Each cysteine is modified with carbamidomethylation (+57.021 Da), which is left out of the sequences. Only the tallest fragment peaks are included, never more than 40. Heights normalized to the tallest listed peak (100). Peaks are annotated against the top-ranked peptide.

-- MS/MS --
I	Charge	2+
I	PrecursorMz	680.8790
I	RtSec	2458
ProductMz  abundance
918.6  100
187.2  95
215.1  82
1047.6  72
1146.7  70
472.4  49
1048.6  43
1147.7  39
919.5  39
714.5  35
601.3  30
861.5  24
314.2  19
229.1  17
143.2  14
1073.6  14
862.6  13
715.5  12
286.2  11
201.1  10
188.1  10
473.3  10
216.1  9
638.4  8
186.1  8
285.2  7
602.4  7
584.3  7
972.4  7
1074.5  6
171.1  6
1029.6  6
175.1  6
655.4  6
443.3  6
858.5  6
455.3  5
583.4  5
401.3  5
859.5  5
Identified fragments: 175.1 is y1, 187.2 is a2, 215.1 is b2, 286.2 is a3, 314.2 is b3, 443.3 is b4, 455.3 is y4-NH3, 472.4 is y4, 473.3 is y4 13C, 583.4 is y5-H2O, 584.3 is y5-NH3, 601.3 is y5, 602.4 is y5 13C, 714.5 is y6, 715.5 is y6 13C, 861.5 is y7, 862.6 is y7 13C, 918.6 is y8, 919.5 is y8 13C, 1029.6 is y9-H2O, 1047.6 is y9, 1048.6 is y9 13C, 1146.7 is y10, 1147.7 is y10 13C
Top candidate: TIVEGFLEPLSR - near certain, 99%
Modifications: none | Elemental formula: C62H101N15O19 | Calculated mass: 1359.7398 Da | Bond coverage: 8 of 11 | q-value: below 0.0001 | Protein match: FeS assembly protein SufD (Nmar_0496, A9A1A6) | Species: Nitrosopumilus maritimus | Measured neutral mass: 1359.743 Da

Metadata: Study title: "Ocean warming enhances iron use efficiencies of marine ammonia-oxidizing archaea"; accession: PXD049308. Taxon: Nitrosopumilus maritimus SCM1. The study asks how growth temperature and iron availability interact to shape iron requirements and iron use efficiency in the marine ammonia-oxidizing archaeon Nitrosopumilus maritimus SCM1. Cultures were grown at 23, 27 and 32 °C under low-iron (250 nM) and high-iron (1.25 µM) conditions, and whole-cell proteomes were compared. Sample details: strain: SCM1; material: whole cells; medium: trace metal clean medium with 1 mM ammonia. Proteins were subjected to digestion with trypsin. Spectra from Orbitrap Fusion. Low-resolution MS/MS; allow 0.5 m/z on fragment masses.